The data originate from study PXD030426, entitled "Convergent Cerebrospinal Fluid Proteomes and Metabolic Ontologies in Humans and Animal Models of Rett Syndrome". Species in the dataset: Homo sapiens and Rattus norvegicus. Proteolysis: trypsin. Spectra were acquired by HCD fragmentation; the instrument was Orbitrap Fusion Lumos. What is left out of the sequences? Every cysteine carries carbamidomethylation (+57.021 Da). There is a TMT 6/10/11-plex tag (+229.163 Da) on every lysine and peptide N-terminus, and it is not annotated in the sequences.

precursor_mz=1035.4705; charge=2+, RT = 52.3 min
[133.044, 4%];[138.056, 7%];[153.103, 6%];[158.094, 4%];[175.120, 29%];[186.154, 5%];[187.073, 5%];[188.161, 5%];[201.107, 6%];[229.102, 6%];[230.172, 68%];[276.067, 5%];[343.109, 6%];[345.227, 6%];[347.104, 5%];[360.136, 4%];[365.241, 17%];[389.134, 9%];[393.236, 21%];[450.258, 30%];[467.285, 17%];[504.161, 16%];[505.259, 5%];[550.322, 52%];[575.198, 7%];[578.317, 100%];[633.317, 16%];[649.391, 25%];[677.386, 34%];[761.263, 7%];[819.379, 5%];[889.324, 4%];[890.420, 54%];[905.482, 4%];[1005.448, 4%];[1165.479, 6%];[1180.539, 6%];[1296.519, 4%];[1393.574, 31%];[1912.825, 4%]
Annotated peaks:
y1 175.120
y3 345.227
y4 505.259
y5 633.317
y7 819.379
y8 890.420
y9 1005.448
y10 1165.479
y11 1296.519
y12 1393.574
b1 393.236
b2 450.258
b3 578.317
b4 677.386
b6 905.482
b8 1180.539
y1-NH3 158.094
a1 365.241
a3 550.322
a4 649.391
int. DA 187.073
int. PM-CO 201.107
int. PM 229.102
int. CD 276.067
int. CDA 347.104
int. QCA 360.136
int. PMC 389.134
int. PMCD 504.161
int. PMCDA 575.198
Imm-C(cam) 133.044
whole tag 230.172
Assignment: YGQVPMCDAGEQCAVR
Confidence: high
Other contenders: none close
PTMs: only the fixed ones; Theoretical neutral mass: 2068.9332 Da; Error: -3.2 ppm; Intensity explained: 91%; Backbone bonds with an ion: 13 of 15; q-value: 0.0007; Measured neutral mass: 2068.926 Da